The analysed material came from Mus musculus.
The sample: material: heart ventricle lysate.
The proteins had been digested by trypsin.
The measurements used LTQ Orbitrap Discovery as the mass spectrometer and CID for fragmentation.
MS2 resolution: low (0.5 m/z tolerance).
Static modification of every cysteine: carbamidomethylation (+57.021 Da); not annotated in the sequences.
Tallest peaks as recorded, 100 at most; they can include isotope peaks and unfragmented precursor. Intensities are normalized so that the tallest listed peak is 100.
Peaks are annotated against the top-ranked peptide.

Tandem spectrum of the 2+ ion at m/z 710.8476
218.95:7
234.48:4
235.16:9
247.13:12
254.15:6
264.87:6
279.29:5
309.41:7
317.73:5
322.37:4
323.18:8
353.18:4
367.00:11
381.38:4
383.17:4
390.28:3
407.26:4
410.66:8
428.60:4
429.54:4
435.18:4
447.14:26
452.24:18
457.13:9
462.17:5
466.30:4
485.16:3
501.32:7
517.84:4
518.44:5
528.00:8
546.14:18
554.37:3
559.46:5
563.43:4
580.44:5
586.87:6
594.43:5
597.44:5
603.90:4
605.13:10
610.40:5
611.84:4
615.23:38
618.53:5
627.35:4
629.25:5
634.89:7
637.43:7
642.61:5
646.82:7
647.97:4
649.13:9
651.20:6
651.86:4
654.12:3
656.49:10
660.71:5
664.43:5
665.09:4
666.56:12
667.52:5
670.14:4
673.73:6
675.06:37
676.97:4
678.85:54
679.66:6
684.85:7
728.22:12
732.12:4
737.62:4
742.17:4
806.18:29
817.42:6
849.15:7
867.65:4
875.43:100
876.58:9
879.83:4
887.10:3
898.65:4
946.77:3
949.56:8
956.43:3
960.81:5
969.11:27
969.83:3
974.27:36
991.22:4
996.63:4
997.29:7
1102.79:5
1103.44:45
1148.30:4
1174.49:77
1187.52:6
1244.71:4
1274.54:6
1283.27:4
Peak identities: 452.24 [y3], 615.23 [y4], 728.22 [y5], 875.43 [y6], 974.27 [y7], 1103.44 [y8], 1174.49 [y9], 247.13 [b2], 447.14 [b4], 546.14 [b5], 806.18 [b7], 969.11 [b8], 1187.52 [b9], 1274.54 [b10], 956.43 [y7-H2O], 218.95 [a2], 876.58 [y6 M+1]
Candidates:
1. M[+15.9949]VAEVFIYW[+31.9898]SK (probable, 90%)
Modified residues: oxidation on M1 and dioxidation on W9
Elemental formula: C67H97N13O19S
Calculated monoisotopic mass: 1419.6744 Da
Precursor mass error: +4.4 ppm
Intensity explained: 47%
Backbone bonds with an ion: 9 of 10
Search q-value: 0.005